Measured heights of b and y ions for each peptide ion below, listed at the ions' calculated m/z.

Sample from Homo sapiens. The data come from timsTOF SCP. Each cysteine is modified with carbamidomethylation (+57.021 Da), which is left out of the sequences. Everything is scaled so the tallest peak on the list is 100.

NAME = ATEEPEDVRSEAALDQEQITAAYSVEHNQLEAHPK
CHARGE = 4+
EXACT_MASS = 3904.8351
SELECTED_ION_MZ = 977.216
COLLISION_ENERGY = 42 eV
|mz|Intensity|annotation|
|---:|---:|---:|
|431.18|71|b4|
|452.26|36|y4|
|657.79|66|b12++|
|693.31|62|b13++|
|749.85|51|b14++|
|807.37|79|b15++|
|811.90|93|y14++|
|847.42|20|y15++|
|871.40|53|b16++|
|897.94|86|y16++|
|935.92|100|b17++|
|954.48|16|y17++|
|999.95|65|b18++|
|1056.49|58|b19++|
|1083.03|76|y19++|
|1147.06|70|y20++|
|1202.59|74|y10|
|1314.58|33|b12|

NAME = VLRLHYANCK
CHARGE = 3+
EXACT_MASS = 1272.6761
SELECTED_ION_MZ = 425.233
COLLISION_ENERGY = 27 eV
|mz|Intensity|annotation|
|---:|---:|---:|
|307.14|54|y2|
|310.21|97|b5++|
|369.26|50|b3|
|396.68|87|y6++|
|421.19|93|y3|
|482.34|73|b4|
|484.28|88|b8++|
|492.22|57|y4|
|587.81|100|y9++|
|619.40|58|b5|
|655.29|42|y5|

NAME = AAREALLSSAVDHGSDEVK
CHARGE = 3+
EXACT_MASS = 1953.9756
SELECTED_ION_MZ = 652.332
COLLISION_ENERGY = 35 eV
|mz|Intensity|annotation|
|---:|---:|---:|
|246.18|42|y2|
|299.18|20|b3|
|363.22|46|b7++|
|375.22|76|y3|
|386.19|10|y7++|
|406.73|16|b8++|
|443.70|100|y8++|
|485.77|46|b10++|
|493.23|42|y9++|
|499.26|54|b5|
|528.75|36|y10++|
|535.30|53|b11++|
|572.27|57|y11++|
|577.28|17|y5|
|612.35|42|b6|
|615.78|98|y12++|
|634.30|46|y6|
|661.35|35|b13++|
|672.33|27|y13++|
|689.86|36|b14++|
|725.43|53|b7|
|733.37|35|b15++|
|771.36|56|y7|
|790.89|52|b16++|
|812.46|28|b8|
|855.41|85|b17++|
|886.39|30|y8|
|899.49|4|b9|
|904.94|30|b18++|
|970.53|28|b10|
|985.46|30|y9|
|1056.50|34|y10|
|1143.53|18|y11|
|1184.63|4|b12|
|1230.56|23|y12|

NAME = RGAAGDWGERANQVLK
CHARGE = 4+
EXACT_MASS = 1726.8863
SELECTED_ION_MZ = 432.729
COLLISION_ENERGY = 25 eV
|mz|Intensity|annotation|
|---:|---:|---:|
|260.20|30|y2|
|285.17|28|b3|
|356.20|34|b4|
|357.67|14|b7++|
|359.27|43|y3|
|413.23|66|b5|
|414.76|35|y7++|
|479.28|35|y8++|
|487.32|24|y4|
|507.79|34|y9++|
|528.25|100|b6|
|528.75|52|b10++|
|564.27|44|b11++|
|600.83|34|y10++|
|621.29|35|b12++|
|658.34|66|y11++|
|672.40|12|y6|
|685.32|36|b13++|
|686.85|42|y12++|
|734.86|35|b14++|
|828.51|15|y7|
|1014.57|17|y9|

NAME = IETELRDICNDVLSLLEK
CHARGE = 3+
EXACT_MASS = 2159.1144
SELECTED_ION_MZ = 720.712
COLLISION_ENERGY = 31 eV
|mz|Intensity|annotation|
|---:|---:|---:|
|243.13|87|b2|
|344.18|84|b3|
|502.32|85|y4|
|680.31|100|b11++|
|702.44|67|y6|
|729.85|44|b12++|
|787.91|9|y13++|
|857.44|21|b7|
|916.53|76|y8|
|959.50|83|y16++|
|970.52|98|b8|
|1024.02|94|y17++|
|1190.61|76|y10|